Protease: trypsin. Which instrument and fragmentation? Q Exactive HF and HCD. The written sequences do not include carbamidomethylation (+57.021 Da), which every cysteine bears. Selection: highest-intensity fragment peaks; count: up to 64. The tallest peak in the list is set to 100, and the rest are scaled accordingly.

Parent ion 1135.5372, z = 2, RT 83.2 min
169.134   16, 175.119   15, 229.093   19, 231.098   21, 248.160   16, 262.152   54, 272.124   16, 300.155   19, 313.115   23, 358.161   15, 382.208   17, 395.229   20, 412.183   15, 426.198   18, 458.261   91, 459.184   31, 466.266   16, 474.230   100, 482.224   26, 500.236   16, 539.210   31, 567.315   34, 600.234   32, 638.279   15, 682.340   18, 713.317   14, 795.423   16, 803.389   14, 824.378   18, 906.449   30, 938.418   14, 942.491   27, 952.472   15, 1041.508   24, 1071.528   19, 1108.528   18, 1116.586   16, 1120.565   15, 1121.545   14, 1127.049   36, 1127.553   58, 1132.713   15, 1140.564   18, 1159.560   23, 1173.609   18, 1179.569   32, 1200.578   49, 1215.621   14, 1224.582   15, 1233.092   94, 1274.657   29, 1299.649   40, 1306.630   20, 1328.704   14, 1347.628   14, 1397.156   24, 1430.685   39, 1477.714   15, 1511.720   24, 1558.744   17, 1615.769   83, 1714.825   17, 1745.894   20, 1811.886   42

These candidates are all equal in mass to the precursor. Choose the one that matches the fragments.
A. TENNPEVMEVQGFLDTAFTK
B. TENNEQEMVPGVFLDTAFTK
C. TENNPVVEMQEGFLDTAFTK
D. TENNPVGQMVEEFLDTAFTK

D

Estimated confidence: high, 99%
Peak identities: 1615.769 y(14), 1200.578 y(10), 1811.886 y(16), 1299.649 y(11), 1430.685 y(12), 567.315 y(5), 459.184 b(4), 539.210 b(5)-17, 906.449 y(16)(2+), 942.491 y(8), 231.098 b(2), 395.229 y(3), 1071.528 y(9), 682.340 y(6), 1714.825 y(15), 1558.744 y(13), 382.208 PVGQ internal, 466.266 y(4), 248.160 y(2), 795.423 y(7), 638.279 b(6)-17, 358.161 VEE internal